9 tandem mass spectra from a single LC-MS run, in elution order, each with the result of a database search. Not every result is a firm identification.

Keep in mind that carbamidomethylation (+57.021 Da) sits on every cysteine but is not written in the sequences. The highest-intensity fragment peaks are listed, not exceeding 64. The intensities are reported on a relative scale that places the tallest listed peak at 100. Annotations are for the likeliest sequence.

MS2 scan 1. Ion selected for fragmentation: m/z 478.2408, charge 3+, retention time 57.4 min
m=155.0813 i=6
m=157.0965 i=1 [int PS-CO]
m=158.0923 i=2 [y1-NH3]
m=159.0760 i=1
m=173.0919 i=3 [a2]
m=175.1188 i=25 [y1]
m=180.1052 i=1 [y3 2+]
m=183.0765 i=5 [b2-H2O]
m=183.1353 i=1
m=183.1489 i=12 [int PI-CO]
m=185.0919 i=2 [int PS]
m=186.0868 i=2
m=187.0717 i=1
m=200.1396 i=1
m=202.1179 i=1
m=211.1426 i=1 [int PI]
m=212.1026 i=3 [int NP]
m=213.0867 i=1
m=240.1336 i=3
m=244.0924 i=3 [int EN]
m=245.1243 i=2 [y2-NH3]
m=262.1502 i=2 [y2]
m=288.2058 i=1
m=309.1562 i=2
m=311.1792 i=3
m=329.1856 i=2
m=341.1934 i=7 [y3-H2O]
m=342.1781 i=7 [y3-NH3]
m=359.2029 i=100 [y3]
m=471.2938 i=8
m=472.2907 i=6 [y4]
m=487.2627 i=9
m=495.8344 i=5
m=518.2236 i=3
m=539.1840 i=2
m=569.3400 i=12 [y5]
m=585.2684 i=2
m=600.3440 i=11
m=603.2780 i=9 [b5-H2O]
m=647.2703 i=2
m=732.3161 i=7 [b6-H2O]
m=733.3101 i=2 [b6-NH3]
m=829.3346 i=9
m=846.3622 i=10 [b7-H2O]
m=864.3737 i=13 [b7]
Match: EAEKYENPIPSR
Conf.: 90%
Explained intensity: 75%
Measured neutral mass: 1431.701 Da
Residues the ladder does not order: E1-N7

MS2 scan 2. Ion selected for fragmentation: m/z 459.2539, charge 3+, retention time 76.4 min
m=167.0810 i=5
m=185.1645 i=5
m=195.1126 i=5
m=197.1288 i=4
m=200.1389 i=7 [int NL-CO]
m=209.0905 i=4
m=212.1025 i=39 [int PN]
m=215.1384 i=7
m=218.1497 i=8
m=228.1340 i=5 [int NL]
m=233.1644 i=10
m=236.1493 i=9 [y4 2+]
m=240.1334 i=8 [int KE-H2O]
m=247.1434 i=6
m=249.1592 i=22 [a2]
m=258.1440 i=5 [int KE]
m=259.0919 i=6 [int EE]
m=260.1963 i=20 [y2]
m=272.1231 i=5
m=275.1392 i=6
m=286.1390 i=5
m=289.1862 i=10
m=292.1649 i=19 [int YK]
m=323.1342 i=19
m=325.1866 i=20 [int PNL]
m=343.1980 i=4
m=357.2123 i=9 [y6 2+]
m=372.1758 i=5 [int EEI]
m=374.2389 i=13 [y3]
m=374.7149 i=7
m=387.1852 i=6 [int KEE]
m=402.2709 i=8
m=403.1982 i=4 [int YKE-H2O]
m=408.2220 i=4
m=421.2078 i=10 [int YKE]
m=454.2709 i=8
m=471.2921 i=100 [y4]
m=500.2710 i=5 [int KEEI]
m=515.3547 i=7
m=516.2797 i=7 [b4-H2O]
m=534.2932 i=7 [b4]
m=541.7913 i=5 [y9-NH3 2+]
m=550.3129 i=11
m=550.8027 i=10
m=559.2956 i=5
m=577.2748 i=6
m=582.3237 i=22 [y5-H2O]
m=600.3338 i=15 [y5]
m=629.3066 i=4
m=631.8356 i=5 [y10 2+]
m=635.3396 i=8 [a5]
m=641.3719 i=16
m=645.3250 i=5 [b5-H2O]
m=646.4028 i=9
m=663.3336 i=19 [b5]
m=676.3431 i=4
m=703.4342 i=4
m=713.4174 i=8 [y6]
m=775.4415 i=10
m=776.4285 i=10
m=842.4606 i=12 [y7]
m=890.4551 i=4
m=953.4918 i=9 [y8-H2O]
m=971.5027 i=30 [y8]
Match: LYKEEIEPNLK
Conf.: 99%
Explained intensity: 67%
Measured neutral mass: 1374.740 Da
Residues the ladder does not order: Y2-K3, L10-K11

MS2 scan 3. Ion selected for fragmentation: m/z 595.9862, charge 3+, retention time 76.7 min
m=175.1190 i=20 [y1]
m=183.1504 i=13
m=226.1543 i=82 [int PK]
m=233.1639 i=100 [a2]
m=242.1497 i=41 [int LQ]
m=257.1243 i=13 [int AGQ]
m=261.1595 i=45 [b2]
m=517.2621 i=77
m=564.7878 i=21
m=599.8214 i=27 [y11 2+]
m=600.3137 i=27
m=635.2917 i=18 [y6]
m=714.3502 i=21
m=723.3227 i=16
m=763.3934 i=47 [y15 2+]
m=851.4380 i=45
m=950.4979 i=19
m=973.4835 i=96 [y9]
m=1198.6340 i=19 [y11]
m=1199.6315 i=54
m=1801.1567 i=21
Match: IFAGQAPKPLQAGTCAR
Conf.: 90%
Explained intensity: 62%
Measured neutral mass: 1784.937 Da
Residues the ladder does not order: I1-F2, A3-A6, P7-K8, P9-Q11, A12-A16

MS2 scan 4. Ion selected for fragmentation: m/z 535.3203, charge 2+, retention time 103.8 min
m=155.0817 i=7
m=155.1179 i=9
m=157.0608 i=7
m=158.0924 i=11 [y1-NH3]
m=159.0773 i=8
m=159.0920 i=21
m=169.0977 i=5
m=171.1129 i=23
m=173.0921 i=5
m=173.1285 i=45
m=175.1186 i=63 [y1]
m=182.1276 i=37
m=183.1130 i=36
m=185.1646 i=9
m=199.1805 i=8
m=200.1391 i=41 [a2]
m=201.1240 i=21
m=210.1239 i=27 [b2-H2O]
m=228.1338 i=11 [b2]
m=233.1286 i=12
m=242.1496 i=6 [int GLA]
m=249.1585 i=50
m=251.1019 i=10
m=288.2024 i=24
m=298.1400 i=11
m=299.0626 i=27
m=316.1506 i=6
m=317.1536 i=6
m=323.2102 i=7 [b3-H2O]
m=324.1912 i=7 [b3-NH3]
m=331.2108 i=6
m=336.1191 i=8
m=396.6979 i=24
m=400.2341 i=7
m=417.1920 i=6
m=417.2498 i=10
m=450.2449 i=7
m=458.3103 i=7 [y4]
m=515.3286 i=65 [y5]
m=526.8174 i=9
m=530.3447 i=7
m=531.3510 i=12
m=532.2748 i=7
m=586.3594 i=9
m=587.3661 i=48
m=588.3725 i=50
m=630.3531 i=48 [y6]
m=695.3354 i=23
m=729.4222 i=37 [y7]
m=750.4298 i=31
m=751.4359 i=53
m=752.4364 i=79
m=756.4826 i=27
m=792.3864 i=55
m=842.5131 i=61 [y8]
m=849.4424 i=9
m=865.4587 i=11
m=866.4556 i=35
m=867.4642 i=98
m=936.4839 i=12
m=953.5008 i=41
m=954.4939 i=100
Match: QVLVDGLAVR
Conf.: 99%
Explained intensity: 25%
Measured neutral mass: 1068.626 Da
Residues the ladder does not order: Q1-V2, L7-V9

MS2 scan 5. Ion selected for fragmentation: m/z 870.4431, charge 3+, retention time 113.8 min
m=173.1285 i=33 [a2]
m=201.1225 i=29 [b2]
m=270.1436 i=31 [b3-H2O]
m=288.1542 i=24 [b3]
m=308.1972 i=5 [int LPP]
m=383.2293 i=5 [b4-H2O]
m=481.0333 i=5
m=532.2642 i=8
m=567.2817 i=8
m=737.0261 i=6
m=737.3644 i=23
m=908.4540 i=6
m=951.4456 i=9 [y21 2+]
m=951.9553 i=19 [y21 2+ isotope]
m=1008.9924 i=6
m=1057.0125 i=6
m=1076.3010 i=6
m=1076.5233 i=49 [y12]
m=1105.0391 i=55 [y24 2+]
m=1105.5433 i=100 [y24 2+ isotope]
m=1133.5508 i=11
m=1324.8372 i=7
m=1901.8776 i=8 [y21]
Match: SISLPPLPSATSSSHAPASSSSVGASAR
Conf.: 60%
Other contenders: other, probability 40%
Measured neutral mass: 2608.307 Da

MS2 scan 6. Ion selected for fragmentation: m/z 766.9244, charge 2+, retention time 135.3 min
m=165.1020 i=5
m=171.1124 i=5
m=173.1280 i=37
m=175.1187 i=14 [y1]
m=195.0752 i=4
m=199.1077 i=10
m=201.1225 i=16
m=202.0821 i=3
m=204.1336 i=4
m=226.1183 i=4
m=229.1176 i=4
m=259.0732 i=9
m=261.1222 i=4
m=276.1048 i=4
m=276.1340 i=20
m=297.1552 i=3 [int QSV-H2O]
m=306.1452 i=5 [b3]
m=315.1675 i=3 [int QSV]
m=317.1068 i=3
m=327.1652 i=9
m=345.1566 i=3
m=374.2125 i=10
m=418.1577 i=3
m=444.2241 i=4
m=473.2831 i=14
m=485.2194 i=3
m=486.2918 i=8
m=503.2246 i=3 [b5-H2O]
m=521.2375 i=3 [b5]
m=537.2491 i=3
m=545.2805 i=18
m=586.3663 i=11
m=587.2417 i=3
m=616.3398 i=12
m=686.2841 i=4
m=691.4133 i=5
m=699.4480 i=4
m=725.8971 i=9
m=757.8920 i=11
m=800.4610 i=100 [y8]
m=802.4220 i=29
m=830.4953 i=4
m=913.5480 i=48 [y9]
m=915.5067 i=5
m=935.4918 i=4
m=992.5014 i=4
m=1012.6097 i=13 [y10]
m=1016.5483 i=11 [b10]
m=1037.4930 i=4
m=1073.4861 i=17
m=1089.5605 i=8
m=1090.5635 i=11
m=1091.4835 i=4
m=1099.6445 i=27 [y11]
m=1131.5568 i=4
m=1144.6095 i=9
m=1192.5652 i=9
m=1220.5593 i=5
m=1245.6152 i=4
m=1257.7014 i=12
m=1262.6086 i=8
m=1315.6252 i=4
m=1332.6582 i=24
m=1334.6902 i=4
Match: SAFQSVIPVSTGLAR
Conf.: 99%
Explained intensity: 35%
Measured neutral mass: 1531.834 Da
Residues the ladder does not order: S1-F3, P8-S10, T11-A14
Probable co-eluting peptide: TVSNDTLWEIAQR (2+, m/z 766.89): b2 201.1225, y3 374.2125, y5 616.3398, y6 802.4220, y7 915.5067, y10 1245.6152, y11 1332.6582

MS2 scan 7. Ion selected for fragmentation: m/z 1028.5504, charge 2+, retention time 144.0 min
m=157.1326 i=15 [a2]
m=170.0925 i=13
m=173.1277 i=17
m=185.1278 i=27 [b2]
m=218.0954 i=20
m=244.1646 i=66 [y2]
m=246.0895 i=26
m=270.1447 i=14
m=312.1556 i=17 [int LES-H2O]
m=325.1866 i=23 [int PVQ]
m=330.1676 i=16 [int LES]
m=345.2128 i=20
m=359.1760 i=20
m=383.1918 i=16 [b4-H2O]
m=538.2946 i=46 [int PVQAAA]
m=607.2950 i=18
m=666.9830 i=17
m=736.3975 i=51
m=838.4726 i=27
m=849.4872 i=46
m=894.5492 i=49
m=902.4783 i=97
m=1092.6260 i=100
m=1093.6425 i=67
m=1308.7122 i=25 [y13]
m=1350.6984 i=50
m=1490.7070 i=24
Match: ALESLSFSEPTPVQAAAIPK
Conf.: 90%
Explained intensity: 27%
Measured neutral mass: 2055.086 Da
Residues the ladder does not order: A1-L2, E3-F7, S8-I18, P19-K20

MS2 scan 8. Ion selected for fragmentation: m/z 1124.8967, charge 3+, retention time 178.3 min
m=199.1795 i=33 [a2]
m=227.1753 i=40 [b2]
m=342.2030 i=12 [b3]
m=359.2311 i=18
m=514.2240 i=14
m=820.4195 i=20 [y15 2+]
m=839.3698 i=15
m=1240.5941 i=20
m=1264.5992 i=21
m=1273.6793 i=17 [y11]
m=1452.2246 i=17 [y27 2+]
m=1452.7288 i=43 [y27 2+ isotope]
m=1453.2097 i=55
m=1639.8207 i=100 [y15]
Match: LLDQPGATVAELCEHVPGPDFPTEAEIITPR
Conf.: 60%
Other contenders: other, probability 40%
Measured neutral mass: 3371.668 Da

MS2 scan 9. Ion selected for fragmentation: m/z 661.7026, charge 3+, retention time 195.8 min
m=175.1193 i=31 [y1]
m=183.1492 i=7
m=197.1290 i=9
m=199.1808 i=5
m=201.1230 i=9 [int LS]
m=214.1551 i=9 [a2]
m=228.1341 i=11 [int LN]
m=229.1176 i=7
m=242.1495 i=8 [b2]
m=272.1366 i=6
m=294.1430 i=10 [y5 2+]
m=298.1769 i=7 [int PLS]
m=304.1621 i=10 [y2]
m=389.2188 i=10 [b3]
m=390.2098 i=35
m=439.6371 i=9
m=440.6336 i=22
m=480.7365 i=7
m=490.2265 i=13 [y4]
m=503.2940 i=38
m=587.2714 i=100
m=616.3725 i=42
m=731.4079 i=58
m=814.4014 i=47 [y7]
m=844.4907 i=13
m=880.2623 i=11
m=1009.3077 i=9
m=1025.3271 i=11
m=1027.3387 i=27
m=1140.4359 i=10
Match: QLFPLSSIGLLNLPGEER
Conf.: 90%
Explained intensity: 28%
Measured neutral mass: 1982.086 Da
Residues the ladder does not order: Q1-L2, P4-L11, N12-L13, G15-E16

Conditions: Source organism: Pseudomonas aeruginosa PAO1. Proteomic study of how zinc availability affects Pseudomonas aeruginosa, comparing cultures grown in M9 minimal medium with or without 14.2 µM added Zn2+. Strain MPAO1 and a cntM knockout unable to make the zinc-complexing metabolite pseudopaline were used, with biological triplicates analysed by both DDA and DIA. Sample details: material: cells; medium: M9 minimal medium; time: 16 h (mid-log phase). The sample was digested using trypsin. The measurements were made on Q Exactive.